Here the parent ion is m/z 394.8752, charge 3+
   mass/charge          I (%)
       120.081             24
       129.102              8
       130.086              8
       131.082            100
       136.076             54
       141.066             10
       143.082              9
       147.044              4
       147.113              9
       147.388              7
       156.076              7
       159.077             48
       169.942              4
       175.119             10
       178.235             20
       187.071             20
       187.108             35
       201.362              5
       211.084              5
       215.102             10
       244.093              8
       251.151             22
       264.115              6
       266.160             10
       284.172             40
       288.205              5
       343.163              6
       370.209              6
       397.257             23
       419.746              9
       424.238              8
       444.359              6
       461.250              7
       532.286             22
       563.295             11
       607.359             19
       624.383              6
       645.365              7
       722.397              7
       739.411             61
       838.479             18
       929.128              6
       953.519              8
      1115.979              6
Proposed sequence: SAADVDQVLHK
Conf.: 99%
Modifications: none
Molecular formula: C50H83N15O18
Precursor mass error: -0.2 ppm
Explained intensity: 67%
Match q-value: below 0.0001
Protein: DNA 5'-3' helicase (LOC113500578, A0A7E5W9A2)
Precursor neutral mass: 1181.604 Da
Annotated peaks:
129.10  y1-H2O+
130.09  y1-NH3+
131.08  a2+
141.07  b2-H2O+
143.08  int AA
147.11  y1+
159.08  b2+
187.07  int AD
187.11  int DV-CO
215.10  int DV
244.09  int DQ
251.15  int LH
266.16  y2-H2O+
284.17  y2+
343.16  int VDQ
370.21  y6++
397.26  y3+
419.75  y7++
607.36  y5-NH3+
624.38  y5+
739.41  y6+
838.48  y7+

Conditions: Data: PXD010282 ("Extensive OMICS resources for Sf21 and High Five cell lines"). Species in the dataset: Spodoptera frugiperda and Trichoplusia ni. Sample conditions: strain: High Five; material: cells; extract: tryptic peptides, high pH reversed-phase prefractionated; method: MaxQuant Andromeda peak list, HCD FTMS. Protein cleavage by trypsin. These are deconvoluted peaks, so an ion of higher charge, the precursor included, can appear at its 1+ m/z.